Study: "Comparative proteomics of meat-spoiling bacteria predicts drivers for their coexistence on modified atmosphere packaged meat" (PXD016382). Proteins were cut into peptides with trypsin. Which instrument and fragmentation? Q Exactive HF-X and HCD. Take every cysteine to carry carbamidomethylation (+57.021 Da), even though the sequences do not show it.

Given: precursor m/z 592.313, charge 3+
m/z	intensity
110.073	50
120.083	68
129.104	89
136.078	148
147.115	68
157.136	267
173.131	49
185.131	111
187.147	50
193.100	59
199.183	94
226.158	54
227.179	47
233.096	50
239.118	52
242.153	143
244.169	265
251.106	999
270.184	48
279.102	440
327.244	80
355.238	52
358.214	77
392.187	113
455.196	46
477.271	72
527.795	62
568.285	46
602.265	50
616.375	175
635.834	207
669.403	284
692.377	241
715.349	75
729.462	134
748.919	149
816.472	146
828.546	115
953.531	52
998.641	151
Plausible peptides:
1. DYLLTDTHFPTINPK, near certain
Molecular formula: C82H123N19O25; Monoisotopic mass: 1773.8938 Da; Matched intensity: 70%; Protein's organism: Brochothrix thermosphacta; Neutral mass: 1773.917 Da; Residues whose order the peaks leave open: D1-Y2, T5-D6, P10-I12
Fragment annotation: immonium H (110.073) | immonium F (120.083) | y1-H2O (129.104) | immonium Y (136.078) | y1 (147.115) | internal-LL-CO (199.183) | y2-H2O (226.158) | internal-LL (227.179) | internal-TH (239.118) | y2 (244.169) | a2 (251.106) | b2 (279.102) | y3 (358.214) | b3 (392.187) | internal-TDTH (455.196) | y8 2+ (477.271) | y9 2+ (527.795) | y11 2+ (635.834) | y6 (669.403) | y12 2+ (692.377) | y13 2+ (748.919) | y7 (816.472) | y8 (953.531)